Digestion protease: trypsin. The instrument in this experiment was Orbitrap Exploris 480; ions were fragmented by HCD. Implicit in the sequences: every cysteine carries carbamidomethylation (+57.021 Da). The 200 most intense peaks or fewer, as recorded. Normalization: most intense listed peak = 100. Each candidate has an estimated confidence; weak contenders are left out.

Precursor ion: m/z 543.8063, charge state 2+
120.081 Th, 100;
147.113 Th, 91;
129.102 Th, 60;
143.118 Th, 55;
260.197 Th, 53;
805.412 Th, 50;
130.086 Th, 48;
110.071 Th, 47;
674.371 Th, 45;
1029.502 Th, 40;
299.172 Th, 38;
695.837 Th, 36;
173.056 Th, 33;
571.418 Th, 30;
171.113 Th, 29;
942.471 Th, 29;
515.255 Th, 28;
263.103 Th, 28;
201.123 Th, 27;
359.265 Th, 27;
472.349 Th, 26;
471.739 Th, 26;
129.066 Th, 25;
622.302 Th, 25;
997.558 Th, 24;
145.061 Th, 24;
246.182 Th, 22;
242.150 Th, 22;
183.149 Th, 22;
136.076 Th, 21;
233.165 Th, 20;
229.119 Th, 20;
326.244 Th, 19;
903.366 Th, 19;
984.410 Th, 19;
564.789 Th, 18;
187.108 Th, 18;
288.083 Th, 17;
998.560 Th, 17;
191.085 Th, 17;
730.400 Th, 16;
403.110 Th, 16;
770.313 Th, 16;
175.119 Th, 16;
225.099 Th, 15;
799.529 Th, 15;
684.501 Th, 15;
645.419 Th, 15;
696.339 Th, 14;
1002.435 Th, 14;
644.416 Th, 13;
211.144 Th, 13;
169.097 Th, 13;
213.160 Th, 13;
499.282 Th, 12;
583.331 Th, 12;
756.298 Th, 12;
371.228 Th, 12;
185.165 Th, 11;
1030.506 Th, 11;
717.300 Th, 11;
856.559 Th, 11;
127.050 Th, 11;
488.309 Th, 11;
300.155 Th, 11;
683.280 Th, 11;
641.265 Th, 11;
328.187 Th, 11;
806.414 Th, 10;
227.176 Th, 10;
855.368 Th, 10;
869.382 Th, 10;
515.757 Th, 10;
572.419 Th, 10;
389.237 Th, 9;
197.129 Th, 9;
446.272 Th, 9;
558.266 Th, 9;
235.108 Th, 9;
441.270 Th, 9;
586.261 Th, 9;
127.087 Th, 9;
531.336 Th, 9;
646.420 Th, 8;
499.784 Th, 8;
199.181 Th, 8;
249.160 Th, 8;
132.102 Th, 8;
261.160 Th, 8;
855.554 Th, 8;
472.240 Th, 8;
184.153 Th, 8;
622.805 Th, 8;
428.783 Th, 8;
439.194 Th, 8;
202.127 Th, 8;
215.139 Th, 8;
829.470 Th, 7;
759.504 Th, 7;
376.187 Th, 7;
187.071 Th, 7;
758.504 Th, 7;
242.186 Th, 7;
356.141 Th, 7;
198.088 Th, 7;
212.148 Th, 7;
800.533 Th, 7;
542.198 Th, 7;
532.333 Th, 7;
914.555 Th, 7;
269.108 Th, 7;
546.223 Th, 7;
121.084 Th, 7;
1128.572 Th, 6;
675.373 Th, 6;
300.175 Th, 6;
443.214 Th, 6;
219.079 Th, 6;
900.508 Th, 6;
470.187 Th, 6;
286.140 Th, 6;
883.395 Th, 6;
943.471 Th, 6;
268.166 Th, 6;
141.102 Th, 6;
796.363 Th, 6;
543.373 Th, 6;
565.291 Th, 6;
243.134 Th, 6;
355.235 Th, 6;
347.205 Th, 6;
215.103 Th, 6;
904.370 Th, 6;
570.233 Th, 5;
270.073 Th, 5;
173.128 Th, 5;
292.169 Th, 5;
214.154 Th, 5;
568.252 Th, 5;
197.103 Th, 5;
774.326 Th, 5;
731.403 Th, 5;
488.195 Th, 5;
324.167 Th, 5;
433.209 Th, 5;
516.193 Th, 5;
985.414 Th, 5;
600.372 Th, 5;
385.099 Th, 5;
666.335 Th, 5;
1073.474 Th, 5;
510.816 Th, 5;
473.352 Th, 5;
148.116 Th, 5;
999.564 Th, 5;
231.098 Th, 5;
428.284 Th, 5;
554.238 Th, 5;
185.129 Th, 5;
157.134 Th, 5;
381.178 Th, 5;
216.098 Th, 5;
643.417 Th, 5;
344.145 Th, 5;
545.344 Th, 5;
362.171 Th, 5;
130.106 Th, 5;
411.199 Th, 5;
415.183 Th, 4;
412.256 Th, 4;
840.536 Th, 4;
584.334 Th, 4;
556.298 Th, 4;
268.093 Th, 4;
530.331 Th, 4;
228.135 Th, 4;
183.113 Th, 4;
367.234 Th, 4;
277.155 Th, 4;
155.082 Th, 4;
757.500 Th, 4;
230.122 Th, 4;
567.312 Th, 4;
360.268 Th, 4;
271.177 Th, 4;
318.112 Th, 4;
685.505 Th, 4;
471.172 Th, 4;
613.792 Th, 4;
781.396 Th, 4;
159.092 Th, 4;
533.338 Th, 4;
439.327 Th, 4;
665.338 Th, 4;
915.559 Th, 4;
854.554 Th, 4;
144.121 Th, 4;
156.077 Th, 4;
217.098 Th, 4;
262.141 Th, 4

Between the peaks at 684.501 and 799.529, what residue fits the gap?
The gap amounts to 115.028; the matching residue is aspartate (D) at residue mass 115.027.

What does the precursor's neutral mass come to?
1085.598 Da, calculated as (m/z − 1.00728) × 2.

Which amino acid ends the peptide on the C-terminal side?
Lysine (K).

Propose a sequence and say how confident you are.
DGDDLVILVK (almost certain)

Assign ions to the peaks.
y1 at 147.113 | y2 at 246.182 | y3 at 359.265 | y4 at 472.349 | y5 at 571.418 | y6 at 684.501 | y7 at 799.529 | y8 at 914.555 | b2 at 173.056 | b3 at 288.083 | b4 at 403.110 | b5 at 516.193 | y1-H2O at 129.102 | y1-NH3 at 130.086 | b3-H2O at 270.073 | b4-H2O at 385.099 | a2 at 145.061 | a5 at 488.195 | y1-H2O iso1 at 130.106 | y1 iso1 at 148.116 | y3 iso1 at 360.268 | y4 iso1 at 473.352 | y5 iso1 at 572.419 | y6 iso1 at 685.505 | y7 iso1 at 800.533 | y8 iso1 at 915.559
Looks chimeric with: AGLFDVSHMGEVELK (3+, m/z 544.61): b2 at 129.066 | b3 at 242.150 | y2 at 260.197 | y3 at 389.237 | y4 at 488.309 | y6 at 674.371 | y7 at 805.412 | y8 at 942.471 | y9 at 1029.502 | y10 at 1128.572